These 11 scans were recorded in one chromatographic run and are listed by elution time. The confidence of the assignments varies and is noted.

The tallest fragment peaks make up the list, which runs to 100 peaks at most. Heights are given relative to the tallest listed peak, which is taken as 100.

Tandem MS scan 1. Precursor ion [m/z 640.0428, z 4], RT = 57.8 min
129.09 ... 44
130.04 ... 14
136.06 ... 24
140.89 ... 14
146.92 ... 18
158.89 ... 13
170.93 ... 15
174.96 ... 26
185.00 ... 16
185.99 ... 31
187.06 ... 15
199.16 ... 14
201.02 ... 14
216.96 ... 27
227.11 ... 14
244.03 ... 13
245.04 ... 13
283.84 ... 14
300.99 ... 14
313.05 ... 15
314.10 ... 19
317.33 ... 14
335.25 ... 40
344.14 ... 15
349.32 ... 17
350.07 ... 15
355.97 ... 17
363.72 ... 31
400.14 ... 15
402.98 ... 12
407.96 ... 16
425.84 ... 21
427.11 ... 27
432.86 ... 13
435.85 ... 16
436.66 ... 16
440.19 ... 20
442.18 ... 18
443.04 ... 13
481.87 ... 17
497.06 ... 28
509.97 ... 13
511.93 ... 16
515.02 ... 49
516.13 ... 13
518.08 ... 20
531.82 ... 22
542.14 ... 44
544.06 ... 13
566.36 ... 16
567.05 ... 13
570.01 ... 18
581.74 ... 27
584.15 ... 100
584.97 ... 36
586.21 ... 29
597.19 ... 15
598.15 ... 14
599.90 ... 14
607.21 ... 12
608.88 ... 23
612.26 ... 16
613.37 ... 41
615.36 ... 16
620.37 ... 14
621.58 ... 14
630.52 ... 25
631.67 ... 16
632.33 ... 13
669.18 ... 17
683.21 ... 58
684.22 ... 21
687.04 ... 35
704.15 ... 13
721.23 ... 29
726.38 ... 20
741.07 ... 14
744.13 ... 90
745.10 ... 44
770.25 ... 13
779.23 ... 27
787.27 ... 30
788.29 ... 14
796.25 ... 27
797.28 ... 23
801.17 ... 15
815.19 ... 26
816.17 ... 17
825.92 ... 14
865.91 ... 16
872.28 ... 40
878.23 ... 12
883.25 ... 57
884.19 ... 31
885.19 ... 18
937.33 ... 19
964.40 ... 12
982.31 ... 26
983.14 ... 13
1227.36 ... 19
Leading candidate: RQDDATGAGQ[+0.9840]DSENEVSLVSGHQR
Chance of being right: 0.65
Not ruled out: RQDDATGAGQDSEN[+0.9840]EVSLVSGHQR (0.25)
The site of the modification is ambiguous.
Fragment assignments (best match): 174.96 -> y1+, 440.19 -> y3+, 497.06 -> y4+, 584.15 -> y5+, 683.21 -> y6+, 796.25 -> y7+, 883.25 -> y8+, 442.18 -> y8++, 982.31 -> y9+, 613.37 -> y11++, 721.23 -> y13++, 515.02 -> b4+, 687.04 -> b6+, 344.14 -> b6++, 744.13 -> b7+, 815.19 -> b8+, 407.96 -> b8++, 567.05 -> y5-NH3+, 964.40 -> y9-H2O+, 872.28 -> b9+ or y16++, 516.13 -> b4+ M+1, 584.97 -> y5+ M+1, 684.22 -> y6+ M+1, 745.10 -> b7+ M+1, 816.17 -> b8+ M+1, 884.19 -> y8+ M+1, 983.14 -> y9+ M+1

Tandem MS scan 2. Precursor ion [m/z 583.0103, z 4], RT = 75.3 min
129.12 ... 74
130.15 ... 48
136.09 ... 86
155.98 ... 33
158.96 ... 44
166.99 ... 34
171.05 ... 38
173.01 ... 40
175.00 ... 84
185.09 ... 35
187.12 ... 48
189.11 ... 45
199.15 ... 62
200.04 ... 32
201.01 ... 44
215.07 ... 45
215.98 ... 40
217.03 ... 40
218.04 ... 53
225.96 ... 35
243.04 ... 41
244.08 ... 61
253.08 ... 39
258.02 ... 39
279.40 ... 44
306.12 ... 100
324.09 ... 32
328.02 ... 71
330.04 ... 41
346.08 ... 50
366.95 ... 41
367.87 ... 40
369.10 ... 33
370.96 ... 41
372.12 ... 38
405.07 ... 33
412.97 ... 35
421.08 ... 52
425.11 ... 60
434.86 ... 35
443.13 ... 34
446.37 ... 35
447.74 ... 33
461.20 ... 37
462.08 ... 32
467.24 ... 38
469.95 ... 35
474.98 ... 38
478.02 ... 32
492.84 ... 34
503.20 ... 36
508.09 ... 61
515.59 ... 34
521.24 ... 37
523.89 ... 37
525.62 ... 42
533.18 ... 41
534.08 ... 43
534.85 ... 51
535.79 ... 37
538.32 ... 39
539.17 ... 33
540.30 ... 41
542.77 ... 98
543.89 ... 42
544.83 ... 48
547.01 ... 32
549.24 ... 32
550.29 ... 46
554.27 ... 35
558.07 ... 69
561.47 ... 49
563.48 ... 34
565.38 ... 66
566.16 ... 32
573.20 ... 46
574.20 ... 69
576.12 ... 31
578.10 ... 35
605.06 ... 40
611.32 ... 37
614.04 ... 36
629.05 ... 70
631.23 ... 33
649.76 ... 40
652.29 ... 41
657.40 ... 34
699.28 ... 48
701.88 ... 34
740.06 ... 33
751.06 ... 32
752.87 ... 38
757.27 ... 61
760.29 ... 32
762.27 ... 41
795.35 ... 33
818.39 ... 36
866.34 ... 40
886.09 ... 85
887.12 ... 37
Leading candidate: ESM[+15.9949]DTIN[+0.9840]HASQLVEQAHDMR
Chance of being right: 0.75
Not ruled out: ESM[+15.9949]DTINHASQ[+0.9840]LVEQAHDMR (0.10); something else (0.15)
The site of the modification is ambiguous.
Fragment assignments (best match): 175.00 -> y1+, 306.12 -> y2+, 421.08 -> y3+, 558.07 -> y4+, 629.05 -> y5+, 757.27 -> y6+, 657.40 -> y11++, 217.03 -> b2+

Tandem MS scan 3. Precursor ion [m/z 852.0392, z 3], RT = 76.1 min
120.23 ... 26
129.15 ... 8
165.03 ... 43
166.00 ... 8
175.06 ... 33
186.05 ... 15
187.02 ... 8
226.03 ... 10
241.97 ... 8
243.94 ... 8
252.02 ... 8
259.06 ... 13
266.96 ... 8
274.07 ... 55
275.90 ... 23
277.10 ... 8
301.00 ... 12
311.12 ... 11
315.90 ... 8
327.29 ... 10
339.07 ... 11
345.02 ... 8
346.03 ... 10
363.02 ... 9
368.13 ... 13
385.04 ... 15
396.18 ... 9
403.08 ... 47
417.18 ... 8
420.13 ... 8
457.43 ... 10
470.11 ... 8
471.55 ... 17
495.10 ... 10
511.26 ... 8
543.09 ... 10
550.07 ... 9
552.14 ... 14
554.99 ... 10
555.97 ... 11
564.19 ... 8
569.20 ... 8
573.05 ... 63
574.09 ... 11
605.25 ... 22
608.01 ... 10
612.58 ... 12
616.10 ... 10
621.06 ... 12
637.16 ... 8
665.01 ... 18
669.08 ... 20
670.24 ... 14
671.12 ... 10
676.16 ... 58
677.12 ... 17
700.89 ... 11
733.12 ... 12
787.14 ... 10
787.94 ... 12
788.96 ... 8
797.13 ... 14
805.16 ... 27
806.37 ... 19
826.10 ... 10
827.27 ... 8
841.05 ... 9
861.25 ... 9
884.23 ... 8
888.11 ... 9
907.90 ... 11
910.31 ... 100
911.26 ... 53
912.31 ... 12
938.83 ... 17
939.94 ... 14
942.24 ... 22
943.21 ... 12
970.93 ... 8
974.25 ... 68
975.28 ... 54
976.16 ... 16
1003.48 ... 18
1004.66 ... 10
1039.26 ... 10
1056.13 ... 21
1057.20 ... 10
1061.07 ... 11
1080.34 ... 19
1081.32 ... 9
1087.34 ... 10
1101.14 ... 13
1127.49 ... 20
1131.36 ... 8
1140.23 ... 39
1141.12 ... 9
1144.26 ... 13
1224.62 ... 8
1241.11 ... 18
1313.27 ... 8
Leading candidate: FQSADETGQDLVNANHEASDEVR, carrying a sodium ion in place of a proton (+21.982 Da) at an undetermined site
Chance of being right: 0.90
Not ruled out: n/a
Fragment assignments: 175.06 -> y1+, 274.07 -> y2+, 403.08 -> y3+, 605.25 -> y5+, 676.16 -> y6+, 805.16 -> y7+, 942.24 -> y8+, 1056.13 -> y9+, 1127.49 -> y10+, 564.19 -> y10++, 621.06 -> y11++, 888.11 -> y16++, 938.83 -> y17++, 1003.48 -> y18++, 1061.07 -> y19++, 1140.23 -> y21++, 275.90 -> b2+, 363.02 -> b3+, 1101.14 -> b10+, 1313.27 -> b12+, 385.04 -> y3-H2O+, 1039.26 -> y9-NH3+, 345.02 -> b3-H2O+, 346.03 -> b3-NH3+, 417.18 -> b4-NH3+, 677.12 -> y6+ M+1, 943.21 -> y8+ M+1, 1057.20 -> y9+ M+1

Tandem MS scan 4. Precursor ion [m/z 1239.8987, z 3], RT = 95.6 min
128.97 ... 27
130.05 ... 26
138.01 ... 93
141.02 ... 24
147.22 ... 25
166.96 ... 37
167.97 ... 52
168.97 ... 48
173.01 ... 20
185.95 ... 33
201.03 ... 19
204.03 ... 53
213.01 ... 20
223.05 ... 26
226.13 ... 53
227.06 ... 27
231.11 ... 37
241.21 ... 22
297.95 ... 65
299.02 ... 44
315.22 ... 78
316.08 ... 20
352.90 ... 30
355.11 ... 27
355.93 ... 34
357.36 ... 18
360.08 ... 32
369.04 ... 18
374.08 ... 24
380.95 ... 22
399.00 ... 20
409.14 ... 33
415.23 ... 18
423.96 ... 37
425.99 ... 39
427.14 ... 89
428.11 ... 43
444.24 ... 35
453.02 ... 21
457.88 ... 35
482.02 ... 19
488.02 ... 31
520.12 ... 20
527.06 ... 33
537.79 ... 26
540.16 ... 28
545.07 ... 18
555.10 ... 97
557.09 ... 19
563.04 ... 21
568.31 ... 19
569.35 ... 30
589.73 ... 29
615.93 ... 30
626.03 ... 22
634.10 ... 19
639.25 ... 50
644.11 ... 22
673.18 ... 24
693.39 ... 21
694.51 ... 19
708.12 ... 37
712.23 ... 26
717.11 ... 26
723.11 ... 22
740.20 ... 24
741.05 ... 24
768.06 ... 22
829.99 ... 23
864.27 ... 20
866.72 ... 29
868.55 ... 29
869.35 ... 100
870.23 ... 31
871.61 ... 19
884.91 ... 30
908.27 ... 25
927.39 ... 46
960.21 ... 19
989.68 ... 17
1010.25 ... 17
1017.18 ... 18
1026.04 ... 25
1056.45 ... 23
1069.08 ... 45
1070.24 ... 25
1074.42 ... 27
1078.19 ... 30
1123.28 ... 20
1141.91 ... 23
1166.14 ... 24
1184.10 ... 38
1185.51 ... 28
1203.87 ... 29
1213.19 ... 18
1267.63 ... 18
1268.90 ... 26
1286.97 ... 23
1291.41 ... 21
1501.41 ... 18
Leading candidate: TEEQKTEVEETAGSVPAEELVEM[+15.9949]DAEPQEAEPAK at M+1
Chance of being right: 0.85
Not ruled out: something else (0.15)
Elemental formula: C154H246N38O66S
Fragment assignments: 147.22 -> y1+, 315.22 -> y3+, 444.24 -> y4+, 644.11 -> y6+, 869.35 -> y8+, 231.11 -> b2+, 360.08 -> b3+, 488.02 -> b4+, 423.96 -> b7++, 1074.42 -> b9+, 537.79 -> b9++, 128.97 -> y1-H2O+, 201.03 -> y2-NH3+, 213.01 -> b2-H2O+, 927.39 -> b8-H2O+, 1056.45 -> b9-H2O+, 1185.51 -> b10-H2O+, 717.11 -> b6+ or b13++, 870.23 -> y8+ M+1

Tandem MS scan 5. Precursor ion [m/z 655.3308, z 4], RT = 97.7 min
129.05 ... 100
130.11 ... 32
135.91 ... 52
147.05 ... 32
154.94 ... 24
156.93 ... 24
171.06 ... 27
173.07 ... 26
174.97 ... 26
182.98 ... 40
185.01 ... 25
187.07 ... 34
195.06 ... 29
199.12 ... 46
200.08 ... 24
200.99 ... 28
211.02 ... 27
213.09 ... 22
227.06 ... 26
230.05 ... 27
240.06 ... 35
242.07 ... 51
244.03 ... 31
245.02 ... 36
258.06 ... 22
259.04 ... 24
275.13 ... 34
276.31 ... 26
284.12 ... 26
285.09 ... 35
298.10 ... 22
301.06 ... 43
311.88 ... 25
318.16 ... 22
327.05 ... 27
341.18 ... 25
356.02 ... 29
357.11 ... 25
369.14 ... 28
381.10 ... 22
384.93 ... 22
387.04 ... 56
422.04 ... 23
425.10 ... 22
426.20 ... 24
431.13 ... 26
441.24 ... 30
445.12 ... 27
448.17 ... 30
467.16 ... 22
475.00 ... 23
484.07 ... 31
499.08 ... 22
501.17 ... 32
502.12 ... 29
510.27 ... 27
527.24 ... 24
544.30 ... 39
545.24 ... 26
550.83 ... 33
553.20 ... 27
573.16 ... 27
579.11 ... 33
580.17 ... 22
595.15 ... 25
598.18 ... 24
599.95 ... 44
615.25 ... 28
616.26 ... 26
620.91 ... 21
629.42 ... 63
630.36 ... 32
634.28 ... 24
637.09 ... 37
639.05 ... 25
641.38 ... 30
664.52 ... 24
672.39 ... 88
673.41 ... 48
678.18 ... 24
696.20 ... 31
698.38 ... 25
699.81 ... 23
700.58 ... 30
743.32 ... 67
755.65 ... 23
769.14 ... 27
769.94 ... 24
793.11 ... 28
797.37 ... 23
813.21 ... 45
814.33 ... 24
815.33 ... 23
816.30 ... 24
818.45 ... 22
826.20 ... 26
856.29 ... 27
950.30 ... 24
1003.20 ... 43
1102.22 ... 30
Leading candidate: unassigned

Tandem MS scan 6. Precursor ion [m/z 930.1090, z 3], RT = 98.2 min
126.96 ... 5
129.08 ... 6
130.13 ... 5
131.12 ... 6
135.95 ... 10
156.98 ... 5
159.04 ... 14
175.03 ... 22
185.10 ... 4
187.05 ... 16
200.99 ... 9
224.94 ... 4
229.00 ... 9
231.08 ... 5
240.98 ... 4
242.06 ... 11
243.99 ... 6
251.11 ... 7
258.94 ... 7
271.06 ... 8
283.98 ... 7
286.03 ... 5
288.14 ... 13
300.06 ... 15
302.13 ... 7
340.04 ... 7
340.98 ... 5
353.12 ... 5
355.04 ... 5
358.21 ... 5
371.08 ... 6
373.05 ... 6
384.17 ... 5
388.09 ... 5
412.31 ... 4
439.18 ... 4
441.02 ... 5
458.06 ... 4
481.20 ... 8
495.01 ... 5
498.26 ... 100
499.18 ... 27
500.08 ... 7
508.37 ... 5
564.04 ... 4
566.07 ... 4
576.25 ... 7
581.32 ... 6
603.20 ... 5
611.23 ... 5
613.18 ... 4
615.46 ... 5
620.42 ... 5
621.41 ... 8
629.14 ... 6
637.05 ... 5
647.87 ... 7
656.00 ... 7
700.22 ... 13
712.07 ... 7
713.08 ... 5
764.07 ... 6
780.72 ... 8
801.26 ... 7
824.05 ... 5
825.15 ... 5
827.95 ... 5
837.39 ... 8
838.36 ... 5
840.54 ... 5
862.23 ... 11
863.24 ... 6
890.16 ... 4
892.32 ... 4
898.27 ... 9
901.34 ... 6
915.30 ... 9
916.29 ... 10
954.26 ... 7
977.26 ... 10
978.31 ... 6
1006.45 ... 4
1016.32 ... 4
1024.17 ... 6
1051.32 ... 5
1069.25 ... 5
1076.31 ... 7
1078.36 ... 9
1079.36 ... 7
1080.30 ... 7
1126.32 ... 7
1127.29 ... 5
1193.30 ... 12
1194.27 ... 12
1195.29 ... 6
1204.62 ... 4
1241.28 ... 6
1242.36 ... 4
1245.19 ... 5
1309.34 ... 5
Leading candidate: IQGM[+15.9949]EHLEN[+0.9840]GPSVSVDYNTSDPLIR
Chance of being right: 0.98
Not ruled out: n/a
Elemental formula: C118H186N32O44S
Fragment assignments: 175.03 -> y1+, 288.14 -> y2+, 200.99 -> y3++, 498.26 -> y4+, 613.18 -> y5+, 700.22 -> y6+, 801.26 -> y7+, 915.30 -> y8+, 1078.36 -> y9+, 1193.30 -> y10+, 242.06 -> b2+, 712.07 -> b6+, 954.26 -> b8+, 1069.25 -> b9+, 1126.32 -> b10+, 898.27 -> y8-NH3+, 1051.32 -> b9-H2O+, 271.06 -> a3+ or y2-NH3+, 135.95 -> immonium Y, 499.18 -> y4+ M+1, 1079.36 -> y9+ M+1, 1127.29 -> b10+ M+1

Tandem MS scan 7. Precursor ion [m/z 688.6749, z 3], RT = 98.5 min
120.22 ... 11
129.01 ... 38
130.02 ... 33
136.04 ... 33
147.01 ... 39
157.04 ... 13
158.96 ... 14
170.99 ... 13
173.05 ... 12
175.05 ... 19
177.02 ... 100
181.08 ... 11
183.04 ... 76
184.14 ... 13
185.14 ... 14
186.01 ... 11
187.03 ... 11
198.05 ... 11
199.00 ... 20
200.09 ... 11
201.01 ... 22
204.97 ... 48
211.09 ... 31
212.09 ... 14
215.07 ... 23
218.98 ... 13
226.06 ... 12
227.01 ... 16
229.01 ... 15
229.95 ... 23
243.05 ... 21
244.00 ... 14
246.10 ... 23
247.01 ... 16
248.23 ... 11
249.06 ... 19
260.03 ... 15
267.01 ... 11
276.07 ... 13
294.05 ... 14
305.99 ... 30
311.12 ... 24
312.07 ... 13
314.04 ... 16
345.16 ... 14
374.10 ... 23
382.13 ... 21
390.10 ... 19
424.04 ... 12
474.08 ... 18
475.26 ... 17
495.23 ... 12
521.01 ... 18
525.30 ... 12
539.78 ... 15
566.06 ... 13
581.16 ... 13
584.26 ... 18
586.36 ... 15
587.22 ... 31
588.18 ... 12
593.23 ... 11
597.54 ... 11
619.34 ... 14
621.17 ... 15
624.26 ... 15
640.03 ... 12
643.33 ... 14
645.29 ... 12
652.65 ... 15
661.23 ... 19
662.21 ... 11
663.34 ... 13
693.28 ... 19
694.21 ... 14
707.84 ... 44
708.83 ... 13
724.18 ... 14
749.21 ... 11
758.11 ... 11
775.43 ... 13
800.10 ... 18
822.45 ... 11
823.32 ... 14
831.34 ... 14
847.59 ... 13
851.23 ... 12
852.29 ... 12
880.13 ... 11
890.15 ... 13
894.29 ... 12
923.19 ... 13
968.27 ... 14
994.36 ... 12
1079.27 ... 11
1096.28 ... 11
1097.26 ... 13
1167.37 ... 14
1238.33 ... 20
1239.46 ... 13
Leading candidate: GFTPLYM[+15.9949]AAQEN[+0.9840]HLEVVK
Chance of being right: 0.95
Not ruled out: n/a
Elemental formula: C93H142N22O29S
Fragment assignments: 147.01 -> y1+, 246.10 -> y2+, 345.16 -> y3+, 474.08 -> y4+, 587.22 -> y5+, 584.26 -> y10++, 693.28 -> y12++, 831.34 -> y14++, 204.97 -> b2+, 305.99 -> b3+, 129.01 -> y1-H2O+, 229.01 -> y2-NH3+, 661.23 -> b6-H2O+, 177.02 -> a2+, 539.78 -> b10-H2O++ or y9-H2O++, 968.27 -> b9+ or y8+, 136.04 -> immonium Y, 588.18 -> y5+ M+1

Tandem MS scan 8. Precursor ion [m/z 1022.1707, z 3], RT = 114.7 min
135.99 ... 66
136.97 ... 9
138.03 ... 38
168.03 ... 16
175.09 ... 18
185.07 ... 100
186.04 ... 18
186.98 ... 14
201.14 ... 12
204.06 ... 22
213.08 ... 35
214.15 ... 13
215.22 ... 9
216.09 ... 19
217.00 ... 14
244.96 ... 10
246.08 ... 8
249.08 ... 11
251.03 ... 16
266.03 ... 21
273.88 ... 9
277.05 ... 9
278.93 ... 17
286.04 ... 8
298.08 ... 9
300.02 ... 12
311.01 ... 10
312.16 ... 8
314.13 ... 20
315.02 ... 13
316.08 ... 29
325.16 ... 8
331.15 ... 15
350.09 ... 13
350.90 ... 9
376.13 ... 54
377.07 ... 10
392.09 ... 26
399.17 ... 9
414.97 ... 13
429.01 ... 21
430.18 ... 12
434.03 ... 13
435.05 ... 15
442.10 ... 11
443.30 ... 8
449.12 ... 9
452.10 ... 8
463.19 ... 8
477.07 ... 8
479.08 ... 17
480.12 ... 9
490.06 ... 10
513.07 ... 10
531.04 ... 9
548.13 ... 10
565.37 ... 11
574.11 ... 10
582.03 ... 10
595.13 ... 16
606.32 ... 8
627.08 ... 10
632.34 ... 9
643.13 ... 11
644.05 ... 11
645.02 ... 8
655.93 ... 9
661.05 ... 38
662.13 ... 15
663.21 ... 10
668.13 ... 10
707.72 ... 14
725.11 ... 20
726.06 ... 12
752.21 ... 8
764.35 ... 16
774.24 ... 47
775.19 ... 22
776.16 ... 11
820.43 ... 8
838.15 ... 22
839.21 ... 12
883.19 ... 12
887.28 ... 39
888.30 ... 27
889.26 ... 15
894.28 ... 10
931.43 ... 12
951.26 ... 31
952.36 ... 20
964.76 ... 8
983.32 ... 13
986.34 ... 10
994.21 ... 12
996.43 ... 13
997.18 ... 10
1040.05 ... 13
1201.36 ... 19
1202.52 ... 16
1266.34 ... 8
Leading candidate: no peptide assigned

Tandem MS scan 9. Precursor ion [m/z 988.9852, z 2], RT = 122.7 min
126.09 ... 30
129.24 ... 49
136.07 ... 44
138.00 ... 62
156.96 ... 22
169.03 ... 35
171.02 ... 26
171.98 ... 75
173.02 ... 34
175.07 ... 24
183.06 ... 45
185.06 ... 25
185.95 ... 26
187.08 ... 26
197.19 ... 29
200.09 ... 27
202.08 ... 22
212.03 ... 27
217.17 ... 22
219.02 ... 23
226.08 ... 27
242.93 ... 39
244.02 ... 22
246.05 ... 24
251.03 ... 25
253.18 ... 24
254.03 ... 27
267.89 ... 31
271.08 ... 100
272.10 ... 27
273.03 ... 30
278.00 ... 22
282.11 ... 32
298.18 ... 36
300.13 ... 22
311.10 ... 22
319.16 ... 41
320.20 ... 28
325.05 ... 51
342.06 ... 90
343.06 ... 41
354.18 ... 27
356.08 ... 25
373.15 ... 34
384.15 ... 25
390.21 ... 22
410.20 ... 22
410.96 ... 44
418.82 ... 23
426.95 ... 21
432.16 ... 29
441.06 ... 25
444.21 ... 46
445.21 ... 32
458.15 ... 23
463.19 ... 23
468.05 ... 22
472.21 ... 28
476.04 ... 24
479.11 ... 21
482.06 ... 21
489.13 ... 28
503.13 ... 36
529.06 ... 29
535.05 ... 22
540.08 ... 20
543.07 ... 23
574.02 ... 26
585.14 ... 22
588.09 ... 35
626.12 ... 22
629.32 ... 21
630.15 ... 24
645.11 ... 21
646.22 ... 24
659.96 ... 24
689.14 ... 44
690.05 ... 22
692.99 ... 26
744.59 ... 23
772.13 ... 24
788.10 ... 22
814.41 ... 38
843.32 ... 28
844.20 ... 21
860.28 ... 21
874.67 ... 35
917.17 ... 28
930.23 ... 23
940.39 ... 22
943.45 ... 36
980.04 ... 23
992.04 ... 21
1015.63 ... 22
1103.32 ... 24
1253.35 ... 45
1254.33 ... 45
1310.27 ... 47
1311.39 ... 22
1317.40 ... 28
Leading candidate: NGVAFLGPPSEAM[+15.9949]WALGDK at M+1
Chance of being right: 0.98
Not ruled out: n/a
Elemental formula: C89H134N22O27S
Fragment assignments: 319.16 -> y3+, 432.16 -> y4+, 503.13 -> y5+, 689.14 -> y6+, 1317.40 -> y12+, 171.98 -> b2+, 271.08 -> b3+, 342.06 -> b4+, 489.13 -> b5+, 940.39 -> b10+, 254.03 -> b3-NH3+, 325.05 -> b4-NH3+, 472.21 -> b5-NH3+, 585.14 -> b6-NH3+, 242.93 -> a3+, 690.05 -> y6+ M+1

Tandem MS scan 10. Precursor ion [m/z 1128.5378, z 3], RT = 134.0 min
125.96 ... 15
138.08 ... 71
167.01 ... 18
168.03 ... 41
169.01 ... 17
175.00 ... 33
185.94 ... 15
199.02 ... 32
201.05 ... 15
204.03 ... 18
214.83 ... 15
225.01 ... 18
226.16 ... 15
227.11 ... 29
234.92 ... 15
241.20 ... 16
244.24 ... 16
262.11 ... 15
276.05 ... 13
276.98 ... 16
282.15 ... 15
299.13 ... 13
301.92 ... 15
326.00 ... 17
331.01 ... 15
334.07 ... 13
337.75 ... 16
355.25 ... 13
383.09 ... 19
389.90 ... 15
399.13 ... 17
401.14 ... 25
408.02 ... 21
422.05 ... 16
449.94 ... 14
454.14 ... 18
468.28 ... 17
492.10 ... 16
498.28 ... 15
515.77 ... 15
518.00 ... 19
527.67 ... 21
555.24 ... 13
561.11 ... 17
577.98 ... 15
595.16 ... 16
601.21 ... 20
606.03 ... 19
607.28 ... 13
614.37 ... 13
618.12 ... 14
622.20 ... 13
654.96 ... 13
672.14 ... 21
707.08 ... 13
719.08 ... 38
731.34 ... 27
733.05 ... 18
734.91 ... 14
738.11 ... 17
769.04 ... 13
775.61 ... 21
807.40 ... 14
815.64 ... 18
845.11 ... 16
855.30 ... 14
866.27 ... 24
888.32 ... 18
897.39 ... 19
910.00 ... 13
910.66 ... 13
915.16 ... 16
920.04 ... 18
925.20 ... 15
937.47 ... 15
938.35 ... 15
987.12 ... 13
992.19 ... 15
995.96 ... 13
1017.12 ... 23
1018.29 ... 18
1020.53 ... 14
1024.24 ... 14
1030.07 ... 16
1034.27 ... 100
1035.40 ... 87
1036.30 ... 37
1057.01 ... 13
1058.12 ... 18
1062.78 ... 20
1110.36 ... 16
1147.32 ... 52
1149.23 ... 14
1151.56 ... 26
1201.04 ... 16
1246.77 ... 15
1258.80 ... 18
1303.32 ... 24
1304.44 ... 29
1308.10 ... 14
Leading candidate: KM[+15.9949]ELSQPEVSEDFEEDGLGVLPAFTSNLER at M+1
Chance of being right: 0.98
Not ruled out: n/a
Elemental formula: C146H228N36O54S
Fragment assignments: 175.00 -> y1+, 618.12 -> y5+, 719.08 -> y6+, 866.27 -> y7+, 1034.27 -> y9+, 1147.32 -> y10+, 1303.32 -> y12+, 276.05 -> b2+, 518.00 -> b4+, 733.05 -> b6+, 1258.80 -> b23++

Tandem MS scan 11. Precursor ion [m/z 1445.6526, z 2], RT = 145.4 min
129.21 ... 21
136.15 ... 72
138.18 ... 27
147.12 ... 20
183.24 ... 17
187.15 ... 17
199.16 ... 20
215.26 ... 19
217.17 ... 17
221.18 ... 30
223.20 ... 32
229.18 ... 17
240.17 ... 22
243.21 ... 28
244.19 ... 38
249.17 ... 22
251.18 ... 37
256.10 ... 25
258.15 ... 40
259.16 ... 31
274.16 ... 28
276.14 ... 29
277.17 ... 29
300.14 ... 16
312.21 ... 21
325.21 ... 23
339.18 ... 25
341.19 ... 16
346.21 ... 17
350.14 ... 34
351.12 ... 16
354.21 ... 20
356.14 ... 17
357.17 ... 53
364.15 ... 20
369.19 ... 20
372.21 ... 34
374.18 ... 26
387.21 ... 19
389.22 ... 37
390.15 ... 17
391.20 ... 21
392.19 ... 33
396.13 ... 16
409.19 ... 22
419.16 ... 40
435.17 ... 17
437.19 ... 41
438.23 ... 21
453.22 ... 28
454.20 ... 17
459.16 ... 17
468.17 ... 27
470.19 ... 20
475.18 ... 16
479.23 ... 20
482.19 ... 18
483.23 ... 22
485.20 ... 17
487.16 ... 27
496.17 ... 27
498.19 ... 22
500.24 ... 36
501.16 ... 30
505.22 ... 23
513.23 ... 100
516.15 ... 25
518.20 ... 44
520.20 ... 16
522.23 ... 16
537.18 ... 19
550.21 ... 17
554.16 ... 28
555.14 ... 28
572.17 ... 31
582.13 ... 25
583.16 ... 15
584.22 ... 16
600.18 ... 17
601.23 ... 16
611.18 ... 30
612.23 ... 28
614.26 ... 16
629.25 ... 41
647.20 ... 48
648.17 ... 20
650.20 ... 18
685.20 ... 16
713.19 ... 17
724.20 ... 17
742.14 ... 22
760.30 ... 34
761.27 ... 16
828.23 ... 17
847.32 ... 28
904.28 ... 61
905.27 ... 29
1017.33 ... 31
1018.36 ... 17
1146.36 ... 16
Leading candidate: YGESYLDQILNGM[+15.9949]DEELGSLEELEK
Chance of being right: 0.90
Not ruled out: n/a
Elemental formula: C124H192N28O49S
Fragment assignments: 147.12 -> y1+, 276.14 -> y2+, 389.22 -> y3+, 518.20 -> y4+, 647.20 -> y5+, 760.30 -> y6+, 847.32 -> y7+, 904.28 -> y8+, 1017.33 -> y9+, 221.18 -> b2+, 350.14 -> b3+, 437.19 -> b4+, 600.18 -> b5+, 713.19 -> b6+, 828.23 -> b7+, 419.16 -> b4-H2O+, 582.13 -> b5-H2O+, 409.19 -> a4+, 572.17 -> a5+, 685.20 -> a6+, 1146.36 -> y10+ or y20++, 648.17 -> y5+ M+1, 761.27 -> y6+ M+1, 905.27 -> y8+ M+1, 1018.36 -> y9+ M+1

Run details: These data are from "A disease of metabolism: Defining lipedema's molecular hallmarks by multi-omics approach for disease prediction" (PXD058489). Sample source (organism): Homo sapiens. The sample: run type: fraction series; material: subcutaneous adipose tissue; fraction: gel slice 1. The sample was digested using trypsin. Tandem mass spectra were obtained on Orbitrap Fusion Lumos. Low-resolution MS/MS; allow 0.5 m/z on fragment masses.